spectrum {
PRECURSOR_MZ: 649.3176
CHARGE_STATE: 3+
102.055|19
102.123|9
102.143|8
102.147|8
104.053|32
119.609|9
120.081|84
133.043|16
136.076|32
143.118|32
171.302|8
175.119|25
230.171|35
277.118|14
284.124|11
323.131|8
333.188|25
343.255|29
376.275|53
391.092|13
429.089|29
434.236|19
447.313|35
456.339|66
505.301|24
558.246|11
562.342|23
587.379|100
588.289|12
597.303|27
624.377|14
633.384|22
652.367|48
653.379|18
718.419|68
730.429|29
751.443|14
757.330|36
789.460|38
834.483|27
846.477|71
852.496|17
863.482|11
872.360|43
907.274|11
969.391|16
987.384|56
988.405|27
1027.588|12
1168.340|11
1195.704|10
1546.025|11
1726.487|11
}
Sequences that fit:
* [+229.1629]-LLMMAGIDDC[+57.0215]YTSAR	confident, 99%
Calculated monoisotopic mass: 1944.9310 Da
Mass error: -0.0 ppm
Bond coverage: 13 of 14
Precursor neutral mass: 1944.931 Da
Residues the ladder does not order: S13-A14
Identified fragments: 175.119 = y1; 333.188 = y3; 434.236 = y4; 597.303 = y5; 757.330 = y6; 872.360 = y7; 987.384 = y8; 343.255 = b1; 456.339 = b2; 587.379 = b3; 718.419 = b4; 789.460 = b5; 846.477 = b6; 391.092 = int(DDC[+57.0215]); 104.053 = Imm-M; 133.043 = Imm-C(cam); 136.076 = Imm-Y; 230.171 = cleaved tag

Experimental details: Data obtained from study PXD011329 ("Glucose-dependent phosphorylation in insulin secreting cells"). This one is from Rattus norvegicus. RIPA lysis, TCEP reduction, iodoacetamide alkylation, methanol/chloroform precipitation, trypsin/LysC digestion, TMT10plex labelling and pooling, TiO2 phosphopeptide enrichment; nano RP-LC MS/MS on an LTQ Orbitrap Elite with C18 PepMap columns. Peptides were produced with trypsin as the protease. Which instrument? LTQ Orbitrap Elite.